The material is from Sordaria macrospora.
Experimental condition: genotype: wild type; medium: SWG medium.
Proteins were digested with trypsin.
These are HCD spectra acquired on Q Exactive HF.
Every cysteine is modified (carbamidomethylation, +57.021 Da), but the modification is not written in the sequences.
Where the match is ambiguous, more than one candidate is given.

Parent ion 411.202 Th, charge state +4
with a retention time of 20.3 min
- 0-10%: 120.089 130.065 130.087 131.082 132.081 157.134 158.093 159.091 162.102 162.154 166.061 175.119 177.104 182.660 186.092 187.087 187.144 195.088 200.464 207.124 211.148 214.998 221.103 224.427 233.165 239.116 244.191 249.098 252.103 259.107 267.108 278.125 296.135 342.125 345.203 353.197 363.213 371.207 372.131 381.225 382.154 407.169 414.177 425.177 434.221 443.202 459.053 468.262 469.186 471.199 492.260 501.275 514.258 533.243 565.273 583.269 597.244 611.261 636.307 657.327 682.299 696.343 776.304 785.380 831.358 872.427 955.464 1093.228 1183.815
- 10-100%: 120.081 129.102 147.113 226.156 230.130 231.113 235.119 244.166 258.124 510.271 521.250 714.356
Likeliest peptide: QFLPHM[+15.9949]SAGFEHPK
Estimated confidence: firm
Alternative assignments: none
Modifications: oxidation on M6 | Taxon: Sordaria macrospora | Precursor neutral mass: 1640.779 Da | Order taken from the database: Q1-M6, S7-A8, G9-F10
Interpreted peaks: [(120.081, "F immonium"), (129.102, "y1-H2O"), (130.087, "y1-NH3"), (147.113, "y1"), (207.124, "internal PH-CO"), (226.156, "y2-H2O"), (235.119, "internal PH"), (239.116, "internal EH-CO"), (244.166, "y2"), (249.098, "internal EH-H2O"), (258.124, "b2-H2O"), (259.107, "b2-NH3"), (267.108, "internal EH"), (363.213, "y3-H2O"), (371.207, "b3-H2O"), (372.131, "internal HM[+15.9949]S"), (381.225, "y3"), (382.154, "internal PHM[+15.9949]"), (414.177, "internal FEH"), (468.262, "b4-H2O"), (469.186, "internal PHM[+15.9949]S"), (471.199, "internal GFEH"), (492.260, "y4-H2O"), (510.271, "y4"), (597.244, "internal PHM[+15.9949]SAG"), (696.343, "y6-H2O"), (714.356, "y6"), (872.427, "y8"), (955.464, "y9-CH4SO")]